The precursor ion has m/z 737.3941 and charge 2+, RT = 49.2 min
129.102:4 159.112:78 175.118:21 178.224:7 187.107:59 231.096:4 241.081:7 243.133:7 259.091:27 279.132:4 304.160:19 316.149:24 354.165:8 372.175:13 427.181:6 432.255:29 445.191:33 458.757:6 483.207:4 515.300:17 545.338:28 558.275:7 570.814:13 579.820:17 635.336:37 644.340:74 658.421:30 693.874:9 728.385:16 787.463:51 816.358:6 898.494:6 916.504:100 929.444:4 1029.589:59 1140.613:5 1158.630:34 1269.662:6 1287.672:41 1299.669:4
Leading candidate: SVEELEELLKER - 0.99
Elemental formula: C63H108N16O24
Calculated monoisotopic mass: 1472.7722 Da
Share of listed intensity explained: 98%
Bond coverage: 11 of 11
Source protein: RNA polymerase-binding protein RbpA (rbpA, A0QZ11)
Observed mass: 1472.774 Da
Explained peaks: 175.118 (y1), 304.160 (y2), 432.255 (y3), 545.338 (y4), 658.421 (y5), 787.463 (y6), 916.504 (y7), 458.757 (y7²⁺), 1029.589 (y8), 515.300 (y8²⁺), 1158.630 (y9), 579.820 (y9²⁺), 1287.672 (y10), 644.340 (y10²⁺), 693.874 (y11²⁺), 187.107 (b2), 316.149 (b3), 445.191 (b4), 558.275 (b5), 816.358 (b7), 929.444 (b8), 1299.669 (b11), 898.494 (y7-H2O), 1140.613 (y9-H2O), 570.814 (y9-H2O²⁺), 1269.662 (y10-H2O), 635.336 (y10-H2O²⁺), 427.181 (b4-H2O), 159.112 (a2), 728.385 (prec-H2O²⁺), 231.096 (internal EE-CO), 241.081 (internal EE-H2O), 243.133 (internal EL), 259.091 (internal EE), 354.165 (internal EEL-H2O), 372.175 (internal EEL)

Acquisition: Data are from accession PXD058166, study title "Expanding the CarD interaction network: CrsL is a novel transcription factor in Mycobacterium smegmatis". Organism(s): Mycolicibacterium smegmatis. The sample: material: cells; genotype: CarD-FLAG; treatment: anhydrotetracycline induction; dose: 1 ng/mL anhydrotetracycline; time: exponential phase (6 h); medium: Middlebrook 7H9 with 0.2% glycerol and 0.05% Tween 80; extract: anti-FLAG immunoprecipitation eluate. Proteins were proteolysed with trypsin. Mass spectrometer: Orbitrap Fusion Lumos. Fragmentation method: HCD.